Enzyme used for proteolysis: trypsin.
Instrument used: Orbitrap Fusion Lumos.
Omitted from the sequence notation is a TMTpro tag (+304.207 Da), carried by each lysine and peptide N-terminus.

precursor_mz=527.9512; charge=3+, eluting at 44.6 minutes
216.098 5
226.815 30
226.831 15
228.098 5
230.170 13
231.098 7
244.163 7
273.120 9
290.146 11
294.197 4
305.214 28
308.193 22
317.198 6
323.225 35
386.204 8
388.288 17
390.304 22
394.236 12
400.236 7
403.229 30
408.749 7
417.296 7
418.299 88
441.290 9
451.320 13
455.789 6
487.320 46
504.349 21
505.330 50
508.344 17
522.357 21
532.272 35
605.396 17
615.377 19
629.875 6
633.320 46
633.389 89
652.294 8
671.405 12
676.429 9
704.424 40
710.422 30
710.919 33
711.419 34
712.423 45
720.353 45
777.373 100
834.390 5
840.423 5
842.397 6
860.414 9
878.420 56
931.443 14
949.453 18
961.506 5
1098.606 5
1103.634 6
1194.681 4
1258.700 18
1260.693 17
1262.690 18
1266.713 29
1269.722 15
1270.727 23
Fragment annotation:
290.15  y2 +DR
403.23  y3 +I
532.27  y4 +E
633.32  y5 +T
720.35  y6 +S
777.37  y7 +G
878.42  y8 +T
949.45  y9 +A
418.30  b1 +I
505.33  b2 +S
633.39  b3 +Q
704.42  b4 +A
273.12  y2-NH3
386.20  y3-NH3
860.41  y8-H2O
931.44  y9-H2O
487.32  b2-H2O
615.38  b3-H2O
390.30  a1
605.40  a3
676.43  a4
216.10  int. SQ
231.10  int. TE
305.21  tag ion
What it could be:
1. ISQATGSTEIDR [0.99]
Molecular formula: C59[13C]7H113N17[15N]2O25; Calculated monoisotopic mass: 1580.8331 Da; Share of listed intensity explained: 57%; Cleavages seen: 10 of 11; Precursor neutral mass: 1580.832 Da; Stretches of unproven order: D11-R12